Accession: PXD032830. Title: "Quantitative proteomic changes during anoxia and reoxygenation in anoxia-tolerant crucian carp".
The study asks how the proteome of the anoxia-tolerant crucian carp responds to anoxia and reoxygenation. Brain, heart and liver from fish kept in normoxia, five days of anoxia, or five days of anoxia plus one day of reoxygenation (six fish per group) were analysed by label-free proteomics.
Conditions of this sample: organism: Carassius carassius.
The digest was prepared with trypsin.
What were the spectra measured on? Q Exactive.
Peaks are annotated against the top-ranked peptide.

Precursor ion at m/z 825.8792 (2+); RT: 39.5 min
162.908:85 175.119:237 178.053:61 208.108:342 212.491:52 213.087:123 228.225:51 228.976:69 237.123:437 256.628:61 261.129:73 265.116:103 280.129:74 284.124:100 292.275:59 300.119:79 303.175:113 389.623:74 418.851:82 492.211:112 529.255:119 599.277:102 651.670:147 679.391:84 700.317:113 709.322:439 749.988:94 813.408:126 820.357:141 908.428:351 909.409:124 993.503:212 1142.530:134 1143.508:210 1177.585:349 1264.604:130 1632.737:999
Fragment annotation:
- 175.119: y1
- 303.175: y2
- 709.322: y6
- 908.428: y8
- 1142.530: y10
- 820.357: y7-NH3
- 208.108: b2-H2O
- 280.129: b3-NH3
- 492.211: b5-NH3
- 284.124: int. APD
- 300.119: int. PDS
First choice: QPAPDSFAQGGYEQR
Confidence: very likely
Other contenders: n/a
Mods: none
Molecular formula: C71H103N21O25
Calculated monoisotopic mass: 1649.7434 Da
Precursor error: +0.3 ppm
Cleavages seen: 5 of 14